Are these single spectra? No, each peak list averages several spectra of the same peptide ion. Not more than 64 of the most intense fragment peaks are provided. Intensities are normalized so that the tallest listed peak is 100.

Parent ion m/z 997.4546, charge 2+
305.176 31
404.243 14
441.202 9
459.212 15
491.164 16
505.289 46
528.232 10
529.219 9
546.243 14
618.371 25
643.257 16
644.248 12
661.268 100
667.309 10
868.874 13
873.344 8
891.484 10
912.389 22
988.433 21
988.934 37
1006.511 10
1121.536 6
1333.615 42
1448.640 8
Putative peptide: VASSNSDPDDDC(+57.02)IITVSAK (99%)
Modifications: carbamidomethylation on C12
Molecular formula: C80H132N22O35S
Theoretical neutral mass: 1992.8946 Da
Order not shown by the fragments: V1-A2, S4-N5, P8-D9, C12-I13, S17-K19
Annotated peaks:
| m/z | ion |
|---|---|
| 305.176 | y_3 |
| 404.243 | y_4 |
| 441.202 | b_5-H2O |
| 459.212 | b_5 |
| 505.289 | y_5 |
| 528.232 | b_6-H2O |
| 529.219 | b_6-NH3 |
| 546.243 | b_6 |
| 618.371 | y_6 |
| 643.257 | b_7-H2O |
| 644.248 | b_7-NH3 |
| 661.268 | b_7 |
| 667.309 | y_12++ |
| 868.874 | y_16++ |
| 873.344 | b_9 |
| 891.484 | y_8 |
| 912.389 | y_17++ |
| 988.433 | prec-H2O++ |
| 988.934 | prec-NH3++ |
| 1006.511 | y_9 |
| 1121.536 | y_10 |
| 1333.615 | y_12 |
| 1448.640 | y_13 |

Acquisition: The sample was obtained from Zea mays. Fragmentation: CID.